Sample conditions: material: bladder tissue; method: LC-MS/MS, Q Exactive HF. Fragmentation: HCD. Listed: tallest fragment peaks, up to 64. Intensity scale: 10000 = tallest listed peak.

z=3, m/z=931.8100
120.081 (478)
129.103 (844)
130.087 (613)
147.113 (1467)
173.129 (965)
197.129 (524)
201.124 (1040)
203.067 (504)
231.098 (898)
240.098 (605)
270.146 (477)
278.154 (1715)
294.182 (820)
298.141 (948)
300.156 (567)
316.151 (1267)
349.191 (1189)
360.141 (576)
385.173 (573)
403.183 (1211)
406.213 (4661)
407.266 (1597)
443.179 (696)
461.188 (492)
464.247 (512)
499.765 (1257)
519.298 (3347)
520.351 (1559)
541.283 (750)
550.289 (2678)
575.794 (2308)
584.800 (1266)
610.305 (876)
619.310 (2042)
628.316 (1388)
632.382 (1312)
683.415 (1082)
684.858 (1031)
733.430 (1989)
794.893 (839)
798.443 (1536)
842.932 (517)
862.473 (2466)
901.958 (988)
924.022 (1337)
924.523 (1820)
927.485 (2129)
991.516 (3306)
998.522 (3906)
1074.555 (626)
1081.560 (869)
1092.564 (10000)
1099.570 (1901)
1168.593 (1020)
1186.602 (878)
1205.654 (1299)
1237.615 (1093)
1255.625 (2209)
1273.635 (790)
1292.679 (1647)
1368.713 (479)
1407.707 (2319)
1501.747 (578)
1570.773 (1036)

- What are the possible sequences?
  PPVILYDEATSSLDSITEETILGAMK
Confidence in the match: high
Other possibilities: -

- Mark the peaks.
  {"y1": 147.113, "y2": 278.154, "y3": 349.191, "y4": 406.213, "y5": 519.298, "y6": 632.382, "y7": 733.430, "y8": 862.473, "y9": 991.516, "y10": 1092.564, "y11": 1205.654, "y12": 1292.679, "y13": 1407.707, "b3": 294.182, "b4": 407.266, "b5": 520.351, "b6": 683.415, "b7": 798.443, "b8": 927.485, "b9": 998.522, "b10": 1099.570, "b11": 1186.602, "b12": 1273.635, "b14": 1501.747, "y1-H2O": 129.103, "y1-NH3": 130.087, "y10-H2O": 1074.555, "b10-H2O": 1081.560, "b11-H2O": 1168.593, "b12-H2O": 1255.625, "b13-H2O": 1368.713, "b15-H2O": 1570.773, "int(SL-CO)": 173.129, "int(PV)": 197.129, "int(SL)": 201.124, "int(DS)": 203.067, "int(TE)": 231.098, "int(SLD-H2O)": 298.141, "int(SLD)": 316.151, "int(TEE)": 360.141, "int(SSLD)": 403.183, "int(TEET)": 461.188}

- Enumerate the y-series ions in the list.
  y1, y2, y3, y4, y5, y6, y7, y8, y9, y10, y11, y12 and y13.